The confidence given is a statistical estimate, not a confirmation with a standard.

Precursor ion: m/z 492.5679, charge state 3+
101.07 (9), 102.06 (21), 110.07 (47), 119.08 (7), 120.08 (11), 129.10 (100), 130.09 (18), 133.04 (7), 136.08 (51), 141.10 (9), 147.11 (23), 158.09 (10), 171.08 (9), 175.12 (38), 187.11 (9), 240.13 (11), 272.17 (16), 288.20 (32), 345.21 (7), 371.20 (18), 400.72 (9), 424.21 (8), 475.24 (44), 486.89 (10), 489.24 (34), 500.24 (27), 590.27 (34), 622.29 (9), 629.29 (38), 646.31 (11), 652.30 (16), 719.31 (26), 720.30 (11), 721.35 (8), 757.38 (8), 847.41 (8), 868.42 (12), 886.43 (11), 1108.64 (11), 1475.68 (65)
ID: RVDEEKEDGGWR - very strong
Molecular formula: C61H94N20O23; Calculated monoisotopic mass: 1474.6801 Da; Error: +1.2 ppm; Matched intensity: 46%; Cleavages seen: 7 of 11; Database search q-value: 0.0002; Stretches of unproven order: R1-D3, G9-W11
Peak annotations: 175.12 y1+ | 475.24 y4+ | 590.27 y5+ | 719.31 y6+ | 847.41 y7+ | 424.21 y7++ | 371.20 b3+ | 500.24 b4+ | 629.29 b5+ | 757.38 b6+ | 886.43 b7+ | 158.09 y1-NH3+ | 120.08 b2-NH3++ | 868.42 b7-H2O+ | 486.89 p-NH3+++ | 1475.68 p+ | 102.06 imm. E

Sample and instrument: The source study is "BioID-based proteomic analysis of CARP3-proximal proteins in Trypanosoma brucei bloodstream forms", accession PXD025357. The analysed material came from Trypanosoma brucei. The sample: material: cells; time: bloodstream form. Protein cleavage by trypsin. The spectra were recorded on Q Exactive. These are deconvoluted peaks, so an ion of higher charge, the precursor included, can appear at its 1+ m/z.